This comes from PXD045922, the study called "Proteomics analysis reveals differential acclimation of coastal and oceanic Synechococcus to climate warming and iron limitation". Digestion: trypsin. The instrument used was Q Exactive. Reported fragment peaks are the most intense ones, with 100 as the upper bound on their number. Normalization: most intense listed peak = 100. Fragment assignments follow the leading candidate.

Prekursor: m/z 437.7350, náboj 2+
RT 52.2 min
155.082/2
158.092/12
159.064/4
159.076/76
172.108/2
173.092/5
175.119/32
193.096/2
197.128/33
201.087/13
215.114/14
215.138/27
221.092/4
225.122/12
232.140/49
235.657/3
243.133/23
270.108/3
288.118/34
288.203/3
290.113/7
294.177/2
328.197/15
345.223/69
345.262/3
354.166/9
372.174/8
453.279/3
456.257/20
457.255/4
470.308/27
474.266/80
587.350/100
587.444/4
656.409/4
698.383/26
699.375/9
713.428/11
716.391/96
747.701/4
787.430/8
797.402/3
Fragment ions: 175.119 is y(1) +R, 232.140 is y(2) +G, 345.223 is y(3) +I, 474.266 is y(4) +E, 587.350 is y(5) +L, 294.177 is y(5)^2, 716.391 is y(6) +E, 787.430 is y(7) +A, 159.076 is b(2) +SA, 288.118 is b(3) +E, 158.092 is y(1)-NH3, 215.114 is y(2)-NH3, 328.197 is y(3)-NH3, 456.257 is y(4)-H2O, 698.383 is y(6)-H2O, 270.108 is b(3)-H2O, 173.092 is internal-AE-CO, 201.087 is internal-AE, 215.138 is internal-EL-CO, 225.122 is internal-EL-H2O, 243.133 is internal-EL, 354.166 is internal-ELE-H2O, 372.174 is internal-ELE
Peptide call: SAELEIGR (confidence 0.99)
PTMs: none
Elemental formula: C36H63N11O14
Calculated monoisotopic mass: 873.4556 Da
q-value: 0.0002
Precursor neutral mass: 873.455 Da